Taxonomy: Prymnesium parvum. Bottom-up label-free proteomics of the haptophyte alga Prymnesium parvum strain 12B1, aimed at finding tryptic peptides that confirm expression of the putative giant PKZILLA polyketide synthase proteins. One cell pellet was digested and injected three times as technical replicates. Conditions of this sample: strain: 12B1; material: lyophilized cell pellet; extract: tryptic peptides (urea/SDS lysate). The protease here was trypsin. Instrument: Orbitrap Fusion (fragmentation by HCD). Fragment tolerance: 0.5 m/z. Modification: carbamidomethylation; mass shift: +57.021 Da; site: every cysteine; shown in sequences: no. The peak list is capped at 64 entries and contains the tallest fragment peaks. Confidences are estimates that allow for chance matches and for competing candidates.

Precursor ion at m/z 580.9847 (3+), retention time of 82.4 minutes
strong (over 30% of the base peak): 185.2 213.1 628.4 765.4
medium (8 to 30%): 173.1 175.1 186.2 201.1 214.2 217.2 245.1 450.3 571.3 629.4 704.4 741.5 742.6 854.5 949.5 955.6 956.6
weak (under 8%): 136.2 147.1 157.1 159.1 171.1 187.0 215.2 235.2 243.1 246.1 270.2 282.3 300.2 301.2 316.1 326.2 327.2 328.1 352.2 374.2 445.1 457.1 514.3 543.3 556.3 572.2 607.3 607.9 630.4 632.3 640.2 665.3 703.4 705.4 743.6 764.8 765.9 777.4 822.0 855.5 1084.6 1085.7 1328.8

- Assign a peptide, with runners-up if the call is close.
  VISLDEETLLGGPNKR (0.99)

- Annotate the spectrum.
  175.1 -> y1 +R, 514.3 -> y4 +PNK, 571.3 -> y5 +G, 628.4 -> y6 +G, 741.5 -> y7 +L, 854.5 -> y8 +L, 955.6 -> y9 +T, 1084.6 -> y10 +E, 607.3 -> y11++ +E, 1328.8 -> y12 +D, 764.8 -> y14++ +SL, 213.1 -> b2 +VI, 300.2 -> b3 +S, 157.1 -> y1-H2O, 282.3 -> b3-H2O, 185.2 -> a2, 572.2 -> y5 isotope

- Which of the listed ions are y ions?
  y1, y4, y5, y6, y7, y8, y9, y10, y11, y12 and y14.